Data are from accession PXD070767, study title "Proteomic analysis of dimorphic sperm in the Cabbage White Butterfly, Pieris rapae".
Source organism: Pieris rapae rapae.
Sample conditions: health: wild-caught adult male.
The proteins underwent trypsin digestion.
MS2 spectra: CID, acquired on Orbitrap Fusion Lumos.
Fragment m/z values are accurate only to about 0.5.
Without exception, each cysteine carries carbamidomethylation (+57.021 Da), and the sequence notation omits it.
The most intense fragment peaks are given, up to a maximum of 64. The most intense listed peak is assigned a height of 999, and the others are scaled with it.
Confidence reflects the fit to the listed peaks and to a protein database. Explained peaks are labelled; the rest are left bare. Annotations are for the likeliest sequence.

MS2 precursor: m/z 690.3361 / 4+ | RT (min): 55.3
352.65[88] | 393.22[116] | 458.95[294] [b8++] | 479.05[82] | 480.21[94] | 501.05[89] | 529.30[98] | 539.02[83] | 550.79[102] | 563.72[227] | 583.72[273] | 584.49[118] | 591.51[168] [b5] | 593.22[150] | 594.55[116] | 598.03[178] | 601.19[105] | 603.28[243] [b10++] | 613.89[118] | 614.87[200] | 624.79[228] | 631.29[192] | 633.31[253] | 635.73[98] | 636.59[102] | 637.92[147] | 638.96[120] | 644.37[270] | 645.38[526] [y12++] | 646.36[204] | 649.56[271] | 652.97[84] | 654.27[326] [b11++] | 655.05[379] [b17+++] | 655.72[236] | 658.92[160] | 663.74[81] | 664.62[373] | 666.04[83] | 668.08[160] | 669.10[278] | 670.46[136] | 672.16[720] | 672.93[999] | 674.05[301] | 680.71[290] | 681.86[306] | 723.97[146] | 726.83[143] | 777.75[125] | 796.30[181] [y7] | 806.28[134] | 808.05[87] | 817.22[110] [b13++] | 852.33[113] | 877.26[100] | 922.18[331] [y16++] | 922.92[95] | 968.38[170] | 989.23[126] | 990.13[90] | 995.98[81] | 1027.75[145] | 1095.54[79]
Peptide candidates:
* KEPHVIVLCETYYGDGTPTATNHR 99%
Modified residues: only the fixed ones
Calculated mass: 2757.3181 Da
Backbone bonds with an ion: 7 of 23
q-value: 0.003
Protein match: glutamine synthetase (A0A220K8L0)